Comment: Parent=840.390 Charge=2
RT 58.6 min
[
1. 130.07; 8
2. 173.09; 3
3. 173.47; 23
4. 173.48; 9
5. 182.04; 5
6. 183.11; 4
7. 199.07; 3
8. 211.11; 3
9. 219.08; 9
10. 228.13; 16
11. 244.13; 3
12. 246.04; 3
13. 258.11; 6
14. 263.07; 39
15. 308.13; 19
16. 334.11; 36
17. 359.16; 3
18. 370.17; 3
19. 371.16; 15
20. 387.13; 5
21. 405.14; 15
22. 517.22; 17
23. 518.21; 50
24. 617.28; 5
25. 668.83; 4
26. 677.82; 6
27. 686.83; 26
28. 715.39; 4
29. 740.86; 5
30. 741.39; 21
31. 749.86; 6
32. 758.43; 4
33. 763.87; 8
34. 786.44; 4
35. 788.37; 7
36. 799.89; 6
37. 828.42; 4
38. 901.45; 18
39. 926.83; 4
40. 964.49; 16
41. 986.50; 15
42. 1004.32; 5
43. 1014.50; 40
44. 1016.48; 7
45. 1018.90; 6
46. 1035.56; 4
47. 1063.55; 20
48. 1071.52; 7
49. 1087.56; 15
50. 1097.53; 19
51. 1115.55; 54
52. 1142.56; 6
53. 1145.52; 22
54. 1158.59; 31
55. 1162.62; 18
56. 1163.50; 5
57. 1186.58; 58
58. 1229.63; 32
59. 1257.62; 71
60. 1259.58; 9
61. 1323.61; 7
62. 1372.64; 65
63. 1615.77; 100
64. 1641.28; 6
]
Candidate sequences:
- LNEDLRSWTAADM[Oxidation]AA (confident, 99%)
Chemical formula: C70H110N20O26S | Calculated monoisotopic mass: 1678.7621 Da | Share of listed intensity explained: 53% | Measured neutral mass: 1678.765 Da
Fragment ions: 308.13 = y3 | 1323.61 = y12 | 228.13 = b2 | 741.39 = b6 | 828.42 = b7 | 1014.50 = b8 | 1115.55 = b9 | 1186.58 = b10 | 1257.62 = b11 | 1372.64 = b12 | 686.83 = b12(2+) | 244.13 = y3-CH4SO | 359.16 = y4-CH4SO | 405.14 = y4-H2O | 211.11 = b2-NH3 | 1097.53 = b9-H2O | 677.82 = b12-H2O(2+) | 986.50 = a8 | 1087.56 = a9 | 1158.59 = a10 | 1229.63 = a11 | 258.11 = int AAD | 334.11 = int ADM[Oxidation]

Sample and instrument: The sample was prepared from Homo sapiens. Sample conditions: material: B lymphoblastoid cells (EBV-transformed), HLA-DQ8 immunopurified peptides; extract: anti-HLA-DQ immunoaffinity, acid elution. The peptides were analyzed without enzymatic digestion. Analysis was carried out on Orbitrap Fusion.